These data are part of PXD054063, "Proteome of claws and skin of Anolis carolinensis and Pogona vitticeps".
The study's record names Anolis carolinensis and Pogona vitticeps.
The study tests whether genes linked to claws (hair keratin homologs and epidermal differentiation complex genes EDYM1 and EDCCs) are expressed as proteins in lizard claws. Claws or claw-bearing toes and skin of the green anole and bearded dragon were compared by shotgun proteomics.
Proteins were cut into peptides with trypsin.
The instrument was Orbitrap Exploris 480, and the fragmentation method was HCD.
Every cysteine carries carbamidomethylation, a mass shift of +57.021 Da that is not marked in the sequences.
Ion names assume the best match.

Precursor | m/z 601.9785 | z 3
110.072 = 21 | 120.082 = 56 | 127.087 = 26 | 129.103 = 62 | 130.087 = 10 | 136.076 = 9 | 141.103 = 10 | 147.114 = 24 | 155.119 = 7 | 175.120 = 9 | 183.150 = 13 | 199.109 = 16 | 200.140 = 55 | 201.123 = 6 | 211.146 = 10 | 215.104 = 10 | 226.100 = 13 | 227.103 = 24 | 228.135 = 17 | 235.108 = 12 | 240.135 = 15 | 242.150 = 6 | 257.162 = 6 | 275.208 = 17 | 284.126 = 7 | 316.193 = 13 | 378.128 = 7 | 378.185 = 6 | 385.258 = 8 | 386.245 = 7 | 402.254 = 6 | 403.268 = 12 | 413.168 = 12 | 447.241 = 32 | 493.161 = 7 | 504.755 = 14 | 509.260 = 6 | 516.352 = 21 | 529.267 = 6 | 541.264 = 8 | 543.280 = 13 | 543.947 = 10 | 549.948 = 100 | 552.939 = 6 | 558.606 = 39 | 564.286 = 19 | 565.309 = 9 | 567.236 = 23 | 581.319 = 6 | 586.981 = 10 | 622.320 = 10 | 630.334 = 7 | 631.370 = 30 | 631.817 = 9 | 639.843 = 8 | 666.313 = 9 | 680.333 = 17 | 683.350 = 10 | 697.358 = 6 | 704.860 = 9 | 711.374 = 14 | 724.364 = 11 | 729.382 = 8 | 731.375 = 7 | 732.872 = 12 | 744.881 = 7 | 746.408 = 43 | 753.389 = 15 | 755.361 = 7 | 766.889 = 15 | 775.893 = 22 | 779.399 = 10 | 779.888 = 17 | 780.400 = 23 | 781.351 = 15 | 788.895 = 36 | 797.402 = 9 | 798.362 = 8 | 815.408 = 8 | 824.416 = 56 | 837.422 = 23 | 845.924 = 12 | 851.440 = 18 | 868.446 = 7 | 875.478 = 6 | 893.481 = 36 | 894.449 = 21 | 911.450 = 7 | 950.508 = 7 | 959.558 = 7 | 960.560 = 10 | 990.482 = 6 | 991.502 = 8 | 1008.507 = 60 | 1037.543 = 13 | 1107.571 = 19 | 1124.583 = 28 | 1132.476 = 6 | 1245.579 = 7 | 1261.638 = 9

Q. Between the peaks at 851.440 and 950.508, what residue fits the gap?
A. A residue mass of 99.068, that of valine (V), matches the observed gap of 99.068.

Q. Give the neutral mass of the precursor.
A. Mass (neutral) 1802.914 Da, computed as (m/z − 1.00728) × 3.

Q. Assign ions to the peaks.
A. 175.120 y1 +R, 565.309 y4 +YQV, 780.400 y6 +SQ, 851.440 y7 +A, 950.508 y8 +V, 1037.543 y9 +S, 1124.583 y10 +S, 1261.638 y11 +H, 704.860 y12^2+ +F, 753.389 y13^2+ +P, 788.895 y14^2+ +A, 228.135 b2 +NI, 815.408 b15^2+, 257.162 y2-NH3, 622.320 y11-H2O^2+, 779.888 y14-H2O^2+, 200.140 a2, 110.072 imm(H), 120.082 imm(F), 136.076 imm(Y)

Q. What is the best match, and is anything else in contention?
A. NIAPFHSSVASQYQVR, confident

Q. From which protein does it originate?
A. Desmoglein-4-like (LOC110077646, A0ABM5GBF2, Pogona vitticeps), residues 353 to 368.

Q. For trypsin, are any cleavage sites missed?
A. No site was missed.